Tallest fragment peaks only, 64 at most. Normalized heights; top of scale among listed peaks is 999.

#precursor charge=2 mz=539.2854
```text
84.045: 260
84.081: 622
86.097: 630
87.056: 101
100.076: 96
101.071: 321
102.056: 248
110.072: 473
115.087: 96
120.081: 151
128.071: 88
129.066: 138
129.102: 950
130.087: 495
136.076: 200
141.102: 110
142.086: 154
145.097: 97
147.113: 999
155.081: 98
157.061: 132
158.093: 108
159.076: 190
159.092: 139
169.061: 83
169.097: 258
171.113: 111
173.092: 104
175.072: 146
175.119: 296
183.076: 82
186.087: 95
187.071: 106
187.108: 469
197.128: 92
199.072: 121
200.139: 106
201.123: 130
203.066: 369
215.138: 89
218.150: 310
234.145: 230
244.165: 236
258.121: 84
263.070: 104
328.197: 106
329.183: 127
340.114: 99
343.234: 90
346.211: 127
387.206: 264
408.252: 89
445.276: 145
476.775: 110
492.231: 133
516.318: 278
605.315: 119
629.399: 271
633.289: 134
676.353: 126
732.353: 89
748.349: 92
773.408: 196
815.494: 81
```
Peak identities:
| m/z | ion |
|---|---|
| 147.113 | y(1) +K |
| 218.150 | y(2) +A |
| 346.211 | y(3) +Q |
| 445.276 | y(4) +V |
| 516.318 | y(5) +A |
| 629.399 | y(6) +L |
| 815.494 | y(7) +K[+58.0055] |
| 408.252 | y(7)^2 |
| 263.070 | b(2) +M[+15.9949]D |
| 633.289 | b(5) +K[+58.0055]LA |
| 732.353 | b(6) +V |
| 129.102 | y(1)-H2O |
| 130.087 | y(1)-NH3 |
| 200.139 | y(2)-H2O |
| 201.123 | y(2)-NH3 |
| 328.197 | y(3)-H2O |
| 329.183 | y(3)-NH3 |
| 199.072 | b(2)-CH4SO |
| 84.045 | imm Q-NH3 |
| 84.081 | imm K-NH3 |
| 86.097 | imm L/I |
| 101.071 | imm Q |
ID: M[+15.9949]DK[+58.0055]LAVQAK [medium, 75%]
Observed mass: 1076.556 Da

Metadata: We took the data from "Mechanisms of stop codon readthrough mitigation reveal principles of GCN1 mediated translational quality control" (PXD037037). The study's record names Caenorhabditis elegans and Homo sapiens. The digesting enzyme was trypsin. Spectra were recorded on Q Exactive HF using HCD fragmentation.